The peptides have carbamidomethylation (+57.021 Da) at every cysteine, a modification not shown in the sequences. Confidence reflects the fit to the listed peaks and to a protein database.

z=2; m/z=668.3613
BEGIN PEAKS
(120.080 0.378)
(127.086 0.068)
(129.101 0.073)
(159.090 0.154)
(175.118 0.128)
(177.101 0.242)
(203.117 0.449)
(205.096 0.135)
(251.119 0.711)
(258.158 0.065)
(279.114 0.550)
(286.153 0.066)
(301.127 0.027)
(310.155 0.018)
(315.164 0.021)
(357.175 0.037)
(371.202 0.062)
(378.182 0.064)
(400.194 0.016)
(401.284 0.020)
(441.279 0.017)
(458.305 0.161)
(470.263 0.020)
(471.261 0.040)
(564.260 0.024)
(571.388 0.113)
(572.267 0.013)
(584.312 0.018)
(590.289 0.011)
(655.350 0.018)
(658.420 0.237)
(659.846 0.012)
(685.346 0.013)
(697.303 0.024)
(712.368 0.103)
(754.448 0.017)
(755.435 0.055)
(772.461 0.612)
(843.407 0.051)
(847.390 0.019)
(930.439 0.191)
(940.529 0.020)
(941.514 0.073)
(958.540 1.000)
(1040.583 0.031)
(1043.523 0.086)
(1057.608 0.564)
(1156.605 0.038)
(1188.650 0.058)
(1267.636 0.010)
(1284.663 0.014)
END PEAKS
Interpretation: FMVWNSIGIIR
Probability: 99%
Mods: none | Theoretical neutral mass: 1334.7169 Da | Mass error: -6.6 ppm | Share of listed intensity explained: 75% | Cleavages seen: 9 of 10 | Protein match: WD repeat and HMG-box DNA-binding protein 1 (WDHD1, O75717) | Position in protein: 446-456 | Species: Homo sapiens | Observed mass: 1334.708 Da
Peak annotations: [(120.080, "imm F"), (159.090, "imm W"), (175.118, "y1"), (251.119, "a2"), (258.158, "int VW-CO"), (279.114, "b2"), (286.153, "int VW"), (301.127, "int WN"), (315.164, "int NSI"), (378.182, "b3"), (400.194, "int VWN"), (401.284, "y3"), (441.279, "y4-NH3"), (458.305, "y4"), (471.261, "y8-NH3 2+"), (564.260, "b4"), (571.388, "y5"), (658.420, "y6"), (659.846, "precursor-NH3 2+"), (754.448, "y7-H2O"), (755.435, "y7-NH3"), (772.461, "y7"), (940.529, "y8-H2O"), (941.514, "y8-NH3"), (958.540, "y8"), (1040.583, "y9-NH3"), (1057.608, "y9"), (1188.650, "y10")]

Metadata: Taxonomy: Homo sapiens. Proteins were proteolysed with trypsin. Tandem mass spectra were obtained by HCD.